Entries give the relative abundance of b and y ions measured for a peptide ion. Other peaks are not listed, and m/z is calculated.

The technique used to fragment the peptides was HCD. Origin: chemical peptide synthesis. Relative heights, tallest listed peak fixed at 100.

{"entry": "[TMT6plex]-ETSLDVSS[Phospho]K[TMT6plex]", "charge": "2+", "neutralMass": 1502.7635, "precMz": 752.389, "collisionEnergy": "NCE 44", "masses": [359.213, 376.276, 460.260, 547.292, 660.377, 775.404, 874.472, 961.504], "heights": [55, 44, 27, 38, 12, 100, 10, 4], "ann": ["b1", "y1", "b2", "b3", "b4", "b5", "b6", "b7"]}

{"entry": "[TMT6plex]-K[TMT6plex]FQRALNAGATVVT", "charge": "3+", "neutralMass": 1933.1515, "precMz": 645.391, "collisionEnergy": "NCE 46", "masses": [120.066, 219.134, 294.218, 367.752, 431.781, 509.832, 545.350, 587.428, 601.892, 658.914, 694.432, 722.943, 734.497, 758.462, 808.985, 862.555, 1018.656, 1316.820], "heights": [40, 31, 7, 6, 10, 18, 7, 11, 11, 43, 21, 100, 2, 31, 6, 4, 1, 1], "ann": ["y1", "y2", "b1²⁺", "b2²⁺", "b3²⁺", "b4²⁺", "b5²⁺", "b1", "b6²⁺", "b7²⁺", "b8²⁺", "b9²⁺", "b2", "b10²⁺", "b11²⁺", "b3", "b4", "b7"]}

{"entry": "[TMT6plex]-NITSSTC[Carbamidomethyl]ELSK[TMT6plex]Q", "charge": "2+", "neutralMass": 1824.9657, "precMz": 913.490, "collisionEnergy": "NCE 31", "masses": [344.213, 457.297, 504.334, 558.345, 591.366, 645.377, 704.450, 732.409, 840.456, 993.524, 1094.571, 1122.530, 1181.603, 1235.614, 1268.635, 1322.646, 1369.683, 1482.767], "heights": [65, 58, 24, 35, 38, 21, 29, 15, 100, 22, 20, 28, 20, 20, 30, 11, 45, 11], "ann": ["b1", "b2", "y2", "b3", "y3", "b4", "y4", "b5", "b11²⁺", "y6", "y7", "b8", "y8", "b9", "y9", "b10", "y10", "y11"]}

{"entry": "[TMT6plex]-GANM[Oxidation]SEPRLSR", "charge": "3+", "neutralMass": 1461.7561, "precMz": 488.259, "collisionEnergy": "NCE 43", "masses": [175.119, 262.151, 266.172, 287.192, 314.698, 358.229, 375.235, 379.219, 422.735, 472.272, 619.307, 628.389], "heights": [15, 5, 2, 4, 100, 13, 10, 8, 5, 30, 1, 3], "ann": ["y1", "y2", "y4²⁺", "b1", "y5²⁺", "b2", "y3", "y6²⁺", "y7²⁺", "b3", "b4", "y5"]}

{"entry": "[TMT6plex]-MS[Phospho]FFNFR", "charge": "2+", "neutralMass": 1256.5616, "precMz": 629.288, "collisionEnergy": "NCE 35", "masses": [175.119, 322.187, 361.211, 436.230, 528.209, 583.299, 675.277, 730.367, 822.346, 936.389, 1083.457], "heights": [100, 40, 63, 30, 14, 33, 4, 73, 15, 17, 6], "ann": ["y1", "y2", "b1", "y3", "b2", "y4", "b3", "y5", "b4", "b5", "b6"]}

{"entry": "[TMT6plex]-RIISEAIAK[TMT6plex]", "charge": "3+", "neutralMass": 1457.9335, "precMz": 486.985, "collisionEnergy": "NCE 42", "masses": [193.639, 250.181, 350.239, 376.276, 386.271, 414.761, 447.313, 450.279, 499.355, 506.821, 560.397, 631.434, 699.471, 760.477, 828.514, 847.509, 899.551, 1083.672], "heights": [12, 2, 10, 56, 9, 48, 100, 23, 2, 7, 23, 13, 3, 2, 29, 4, 23, 2], "ann": ["b1²⁺", "b2²⁺", "b4²⁺", "y1", "b1", "b5²⁺", "y2", "b6²⁺", "b2", "b7²⁺", "y3", "y4", "b4", "y5", "b5", "y6", "b6", "b8"]}

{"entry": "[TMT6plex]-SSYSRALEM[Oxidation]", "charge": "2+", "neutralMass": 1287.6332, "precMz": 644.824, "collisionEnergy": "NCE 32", "masses": [166.053, 295.096, 317.202, 404.234, 405.719, 408.180, 441.238, 497.780, 562.301, 567.298, 635.318, 654.330, 722.350, 810.431, 885.413, 972.445, 1123.594], "heights": [11, 4, 9, 6, 22, 2, 7, 13, 100, 12, 6, 6, 1, 1, 2, 3, 2], "ann": ["y1", "y2", "b1", "b2", "b5²⁺", "y3", "b6²⁺", "b7²⁺", "b8²⁺", "b3", "y5", "b4", "y6", "b5", "y7", "y8", "b8"]}

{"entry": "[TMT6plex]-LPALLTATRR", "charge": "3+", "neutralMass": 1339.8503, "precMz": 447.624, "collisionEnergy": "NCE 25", "masses": [166.114, 175.119, 216.638, 252.156, 302.680, 331.220, 343.254, 359.222, 415.764, 432.268, 499.809, 503.305, 511.344, 583.877, 604.353, 624.428, 717.437, 737.512, 838.560], "heights": [1, 47, 2, 5, 23, 3, 23, 19, 5, 13, 34, 18, 54, 62, 38, 100, 10, 23, 3], "ann": ["y2²⁺", "y1", "y3²⁺", "y4²⁺", "y5²⁺", "y2", "b1", "y6²⁺", "y7²⁺", "y3", "y9²⁺", "y4", "b3", "b9²⁺", "y5", "b4", "y6", "b5", "b6"]}

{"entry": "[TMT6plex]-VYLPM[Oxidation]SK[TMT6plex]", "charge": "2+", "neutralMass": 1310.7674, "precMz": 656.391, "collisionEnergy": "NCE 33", "masses": [329.239, 354.202, 376.276, 410.744, 463.308, 492.302, 605.386, 610.343, 702.439, 707.396, 820.480, 849.474, 983.543], "heights": [94, 11, 18, 2, 16, 81, 100, 2, 1, 45, 7, 1, 11], "ann": ["b1", "y4²⁺", "y1", "y5²⁺", "y2", "b2", "b3", "y3", "b4", "y4", "y5", "b5", "y6"]}

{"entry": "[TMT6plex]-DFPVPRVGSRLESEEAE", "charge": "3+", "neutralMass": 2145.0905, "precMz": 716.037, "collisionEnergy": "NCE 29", "masses": [148.060, 219.098, 345.197, 471.274, 492.266, 549.319, 589.318, 688.387, 827.923, 901.458, 1205.564], "heights": [49, 33, 100, 24, 56, 4, 10, 49, 20, 65, 11], "ann": ["y1", "y2", "b1", "b6²⁺", "b2", "b8²⁺", "b3", "b4", "y15²⁺", "y16²⁺", "y11"]}

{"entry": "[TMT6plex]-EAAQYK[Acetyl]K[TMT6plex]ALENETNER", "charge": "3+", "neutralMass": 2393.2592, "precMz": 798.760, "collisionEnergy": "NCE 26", "masses": [175.119, 304.162, 359.213, 430.250, 501.287, 519.252, 629.346, 648.295, 660.390, 695.908, 716.883, 752.450, 762.338, 801.936, 816.972, 873.993, 883.468, 891.380, 938.514, 947.497, 962.514, 983.016, 989.038, 1004.464, 1018.534, 1046.060, 1075.501, 1110.581], "heights": [78, 7, 37, 17, 15, 47, 17, 8, 81, 60, 25, 57, 39, 33, 100, 14, 21, 19, 54, 12, 11, 14, 14, 15, 26, 9, 26, 67], "ann": ["y1", "y2", "b1", "b2", "b3", "y4", "b4", "y5", "b7²⁺", "b8²⁺", "y10²⁺", "b9²⁺", "y6", "y11²⁺", "b10²⁺", "b11²⁺", "y12²⁺", "y7", "b12²⁺", "y13²⁺", "b6", "y14²⁺", "b13²⁺", "y8", "y15²⁺", "b14²⁺", "y9", "b15²⁺"]}

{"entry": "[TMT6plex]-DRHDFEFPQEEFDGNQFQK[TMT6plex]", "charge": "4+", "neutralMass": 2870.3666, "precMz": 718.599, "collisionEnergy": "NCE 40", "masses": [251.153, 252.671, 345.197, 376.276, 377.196, 450.730, 504.334, 510.911, 515.251, 588.785, 637.312, 651.403, 701.341, 753.384, 765.862, 779.461, 830.384, 893.504, 900.453, 903.918, 950.526, 961.431, 989.942, 1029.495, 1046.964, 1176.564], "heights": [1, 1, 10, 100, 31, 6, 85, 2, 69, 79, 20, 61, 55, 22, 46, 6, 39, 3, 4, 5, 3, 13, 5, 27, 3, 24], "ann": ["b2²⁺", "y2²⁺", "b1", "y1", "b4²⁺", "b5²⁺", "y2", "b10³⁺", "b6²⁺", "b7²⁺", "b8²⁺", "y3", "b9²⁺", "b4", "b10²⁺", "y4", "b11²⁺", "y5", "b5", "b12²⁺", "y6", "b13²⁺", "b14²⁺", "b6", "b15²⁺", "b7"]}

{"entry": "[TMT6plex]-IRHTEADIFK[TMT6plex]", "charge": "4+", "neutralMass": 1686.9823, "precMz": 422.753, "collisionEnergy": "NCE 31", "masses": [262.176, 376.276, 433.756, 469.274, 523.344, 526.795, 583.330, 1052.569], "heights": [4, 40, 5, 4, 19, 100, 8, 2], "ann": ["y2²⁺", "y1", "b5²⁺", "b6²⁺", "y2", "y7²⁺", "b8²⁺", "b7"]}